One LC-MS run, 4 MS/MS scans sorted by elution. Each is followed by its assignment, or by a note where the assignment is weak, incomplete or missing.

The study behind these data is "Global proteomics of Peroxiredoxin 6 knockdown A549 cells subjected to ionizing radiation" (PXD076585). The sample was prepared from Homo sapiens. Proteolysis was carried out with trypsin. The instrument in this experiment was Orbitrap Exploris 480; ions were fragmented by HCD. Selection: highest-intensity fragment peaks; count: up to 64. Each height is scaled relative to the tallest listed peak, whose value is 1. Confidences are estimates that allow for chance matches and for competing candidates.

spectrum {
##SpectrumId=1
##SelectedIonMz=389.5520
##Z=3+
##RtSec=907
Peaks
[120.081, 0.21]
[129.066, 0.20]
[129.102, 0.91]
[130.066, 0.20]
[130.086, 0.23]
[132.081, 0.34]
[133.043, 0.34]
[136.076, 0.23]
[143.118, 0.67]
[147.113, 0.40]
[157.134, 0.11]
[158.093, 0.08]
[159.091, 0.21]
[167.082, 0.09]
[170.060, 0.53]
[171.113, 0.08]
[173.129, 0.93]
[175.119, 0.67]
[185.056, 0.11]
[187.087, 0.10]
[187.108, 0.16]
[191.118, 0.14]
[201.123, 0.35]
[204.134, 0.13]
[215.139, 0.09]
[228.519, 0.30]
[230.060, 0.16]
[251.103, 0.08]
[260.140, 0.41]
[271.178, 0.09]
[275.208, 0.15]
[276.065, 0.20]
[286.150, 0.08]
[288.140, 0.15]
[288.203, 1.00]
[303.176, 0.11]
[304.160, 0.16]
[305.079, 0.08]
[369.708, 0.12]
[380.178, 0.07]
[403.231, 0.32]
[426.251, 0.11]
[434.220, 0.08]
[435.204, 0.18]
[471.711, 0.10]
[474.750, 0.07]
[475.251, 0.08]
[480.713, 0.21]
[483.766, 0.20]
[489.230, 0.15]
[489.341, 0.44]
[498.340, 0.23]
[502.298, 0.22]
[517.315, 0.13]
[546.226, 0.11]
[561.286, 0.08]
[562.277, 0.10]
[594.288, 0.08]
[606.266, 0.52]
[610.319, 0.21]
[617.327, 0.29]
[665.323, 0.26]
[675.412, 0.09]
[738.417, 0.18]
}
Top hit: SIDLKDK(cam)YK
Assignment confidence: 0.50
Other possibilities: SIDLKD(cam)KYK - 0.20
Marked peaks under the best match: y1-H2O = 129.102, y1-NH3 = 130.086, imm(Y) = 136.076, y1 = 147.113, a2 = 173.129, b2 = 201.123, y5++ = 369.708, y6++ = 426.251, y7-NH3++ = 475.251, y7++ = 483.766, y4 = 610.319, y5 = 738.417

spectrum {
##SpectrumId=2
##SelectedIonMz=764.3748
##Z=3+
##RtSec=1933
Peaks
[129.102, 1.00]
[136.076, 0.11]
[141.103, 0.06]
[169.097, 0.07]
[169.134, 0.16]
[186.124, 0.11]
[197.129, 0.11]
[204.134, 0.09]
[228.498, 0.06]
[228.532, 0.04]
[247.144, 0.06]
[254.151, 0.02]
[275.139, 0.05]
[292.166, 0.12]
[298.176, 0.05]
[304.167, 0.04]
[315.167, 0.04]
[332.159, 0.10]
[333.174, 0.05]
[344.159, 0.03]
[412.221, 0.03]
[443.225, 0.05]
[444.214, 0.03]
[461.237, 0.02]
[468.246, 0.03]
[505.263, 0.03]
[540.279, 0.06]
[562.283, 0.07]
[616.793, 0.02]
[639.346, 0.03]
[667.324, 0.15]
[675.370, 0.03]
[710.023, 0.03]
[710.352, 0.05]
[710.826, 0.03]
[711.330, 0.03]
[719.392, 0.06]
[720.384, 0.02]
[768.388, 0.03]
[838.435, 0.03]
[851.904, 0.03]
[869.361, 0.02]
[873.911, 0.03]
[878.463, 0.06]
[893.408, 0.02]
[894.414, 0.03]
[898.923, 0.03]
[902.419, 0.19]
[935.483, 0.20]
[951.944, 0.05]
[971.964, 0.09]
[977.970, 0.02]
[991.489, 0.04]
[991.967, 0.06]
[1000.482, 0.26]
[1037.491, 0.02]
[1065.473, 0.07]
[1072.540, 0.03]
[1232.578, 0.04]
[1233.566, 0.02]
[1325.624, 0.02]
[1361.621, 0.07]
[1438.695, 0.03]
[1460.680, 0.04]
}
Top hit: YKPVTNQVEC(cam)HPYLTQEK(cam)
Assignment confidence: 0.55
Other possibilities: YKPVTNQVEC(cam)HPYLTQE(cam)K - 0.20
Marked peaks under the best match: imm(Y) = 136.076, y1-H2O = 186.124, y1 = 204.134, b2-NH3 = 275.139, b2 = 292.166, internal-PVT = 298.176, y2-H2O = 315.167, y2 = 333.174, internal-TNQ = 344.159, internal-PVTN = 412.221, y3-H2O = 443.225, y3-NH3 = 444.214, y3 = 461.237, y7++ = 468.246, internal-PVTNQ = 540.279, y4 = 562.283, y9++ = 616.793, internal-PVTNQV = 639.346, y16+++ = 667.324, y5 = 675.370, y17+++ = 710.023, y17+++ isotope = 710.352, y6 = 838.435, y13++ = 851.904, y14-H2O++ = 893.408, y14++ = 902.419, y7 = 935.483, y15++ = 951.944, y16-H2O++ = 991.489, y16-NH3++ = 991.967, y16++ = 1000.482, y8 = 1072.540, y9 = 1232.578, y10 = 1361.621, y11 = 1460.680

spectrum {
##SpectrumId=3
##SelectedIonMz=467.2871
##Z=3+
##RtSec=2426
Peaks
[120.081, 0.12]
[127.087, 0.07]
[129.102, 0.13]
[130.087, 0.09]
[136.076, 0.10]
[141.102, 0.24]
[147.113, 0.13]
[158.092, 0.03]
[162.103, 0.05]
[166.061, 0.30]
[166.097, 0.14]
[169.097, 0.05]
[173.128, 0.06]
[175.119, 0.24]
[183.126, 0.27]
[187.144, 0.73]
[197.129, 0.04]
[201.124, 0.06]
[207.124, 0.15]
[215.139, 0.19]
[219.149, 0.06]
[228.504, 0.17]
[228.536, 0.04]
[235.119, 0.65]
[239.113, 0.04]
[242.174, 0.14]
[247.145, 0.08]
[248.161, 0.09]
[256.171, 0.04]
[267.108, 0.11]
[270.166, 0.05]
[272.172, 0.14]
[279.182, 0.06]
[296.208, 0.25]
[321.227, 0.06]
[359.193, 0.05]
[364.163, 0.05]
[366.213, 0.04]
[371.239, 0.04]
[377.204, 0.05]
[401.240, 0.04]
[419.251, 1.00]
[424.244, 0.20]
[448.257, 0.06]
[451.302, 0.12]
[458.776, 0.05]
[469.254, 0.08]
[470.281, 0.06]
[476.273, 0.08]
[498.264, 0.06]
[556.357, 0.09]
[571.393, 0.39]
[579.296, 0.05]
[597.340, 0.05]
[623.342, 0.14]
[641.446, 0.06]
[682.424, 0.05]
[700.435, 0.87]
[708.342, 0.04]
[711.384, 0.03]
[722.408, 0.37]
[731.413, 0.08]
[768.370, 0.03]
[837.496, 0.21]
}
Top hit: RTLK(cam)IPAMTIAK
Assignment confidence: 0.40
Marked peaks: y1-H2O = 129.102, y1-NH3 = 130.087, y1 = 147.113, y2-NH3 = 201.124, b4-NH3++ = 270.166, y7++ = 366.213, b3 = 371.239, b8-NH3++ = 476.273, b4 = 556.357, y7 = 731.413

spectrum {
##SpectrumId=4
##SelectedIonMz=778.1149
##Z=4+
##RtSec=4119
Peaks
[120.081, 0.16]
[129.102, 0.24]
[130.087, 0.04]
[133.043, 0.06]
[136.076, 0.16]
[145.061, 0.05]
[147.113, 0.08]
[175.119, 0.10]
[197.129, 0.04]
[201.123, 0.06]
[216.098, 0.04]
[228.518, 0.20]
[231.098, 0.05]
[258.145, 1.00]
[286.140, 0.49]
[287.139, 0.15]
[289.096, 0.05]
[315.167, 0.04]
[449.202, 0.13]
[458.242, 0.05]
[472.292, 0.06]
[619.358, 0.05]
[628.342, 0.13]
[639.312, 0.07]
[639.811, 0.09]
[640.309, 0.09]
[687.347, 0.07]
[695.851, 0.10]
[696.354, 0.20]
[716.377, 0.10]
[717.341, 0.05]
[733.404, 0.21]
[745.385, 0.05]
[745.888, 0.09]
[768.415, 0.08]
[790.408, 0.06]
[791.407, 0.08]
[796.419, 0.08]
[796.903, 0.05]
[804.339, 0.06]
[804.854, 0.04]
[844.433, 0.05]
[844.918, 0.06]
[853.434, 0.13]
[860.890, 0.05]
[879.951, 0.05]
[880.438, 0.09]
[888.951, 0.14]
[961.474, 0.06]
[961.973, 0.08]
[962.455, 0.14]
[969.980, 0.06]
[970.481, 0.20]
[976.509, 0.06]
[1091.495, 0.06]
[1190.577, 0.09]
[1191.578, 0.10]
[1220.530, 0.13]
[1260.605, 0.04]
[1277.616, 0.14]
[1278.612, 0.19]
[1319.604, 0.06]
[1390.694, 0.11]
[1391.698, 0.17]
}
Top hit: KFPVFNPATEEELC(cam)QVEEGDK(cam)EDVDK
Assignment confidence: 0.15
Other possibilities: KFPVFNPATEEELC(cam)QVEEGDKED(cam)VDK - 0.05; KFPVFNPATEEELC(cam)QVEEGDKEDVD(cam)K - 0.05; KFPVFNPATEEELC(cam)QVEEGDKE(cam)DVDK - 0.05
Marked peaks under the best match: imm(F) = 120.081, y1-H2O = 129.102, y1-NH3 = 130.087, imm(C(cam)) = 133.043, y1 = 147.113, b4 = 472.292, b5 = 619.358, b6-NH3 = 716.377, b6 = 733.404, y6 = 790.408, y13++ = 804.339, y14++ = 860.890, y8 = 962.455, y9 = 1091.495, y10 = 1220.530, b11 = 1260.605, y11 = 1319.604